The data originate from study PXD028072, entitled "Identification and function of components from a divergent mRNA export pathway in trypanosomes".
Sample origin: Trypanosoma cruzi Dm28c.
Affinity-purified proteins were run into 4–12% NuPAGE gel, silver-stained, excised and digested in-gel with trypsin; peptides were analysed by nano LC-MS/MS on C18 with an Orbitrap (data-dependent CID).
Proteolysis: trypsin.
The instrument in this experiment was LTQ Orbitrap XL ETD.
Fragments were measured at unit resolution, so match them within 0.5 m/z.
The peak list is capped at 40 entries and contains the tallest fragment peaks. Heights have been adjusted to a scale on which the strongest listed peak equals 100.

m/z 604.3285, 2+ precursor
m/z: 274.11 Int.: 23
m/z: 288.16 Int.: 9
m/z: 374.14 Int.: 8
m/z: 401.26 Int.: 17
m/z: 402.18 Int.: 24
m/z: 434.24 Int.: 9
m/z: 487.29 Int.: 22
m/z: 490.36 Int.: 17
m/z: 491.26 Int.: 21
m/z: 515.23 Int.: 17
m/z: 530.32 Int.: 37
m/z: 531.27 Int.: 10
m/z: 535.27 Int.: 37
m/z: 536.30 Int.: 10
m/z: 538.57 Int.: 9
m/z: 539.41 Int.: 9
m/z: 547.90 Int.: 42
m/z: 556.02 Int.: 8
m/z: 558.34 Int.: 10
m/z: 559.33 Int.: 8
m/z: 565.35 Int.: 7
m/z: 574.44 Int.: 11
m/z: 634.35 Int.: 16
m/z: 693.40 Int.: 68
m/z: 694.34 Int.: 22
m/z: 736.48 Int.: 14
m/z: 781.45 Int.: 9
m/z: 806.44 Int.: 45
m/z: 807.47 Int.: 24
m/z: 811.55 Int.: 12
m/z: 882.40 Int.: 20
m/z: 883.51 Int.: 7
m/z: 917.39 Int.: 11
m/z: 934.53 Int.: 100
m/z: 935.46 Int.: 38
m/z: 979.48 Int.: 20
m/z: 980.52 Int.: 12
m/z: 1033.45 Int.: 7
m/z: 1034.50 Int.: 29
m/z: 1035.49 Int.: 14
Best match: LC(cam)QLYELLR
How sure: confident
Mods: carbamidomethylation on C2
Theoretical neutral mass: 1206.6431 Da
Error: -0.5 ppm
Matched intensity: 62%
Cleavages seen: 8 of 8
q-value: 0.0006
From protein: Uncharacterized protein (TCDM_10416, V5BC23)
Residues: 139-147
Precursor neutral mass: 1206.642 Da
Stretches of unproven order: none
Annotated peaks:
274.11 b_2
288.16 y_2
374.14 a_3
401.26 y_3
402.18 b_3
487.29 a_4
515.23 b_4
530.32 y_4
531.27 y_4 iso1
547.90 y_8^2
693.40 y_5
694.34 y_5 iso1
806.44 y_6
807.47 y_6 iso1
934.53 y_7
935.46 y_7 iso1
1033.45 b_8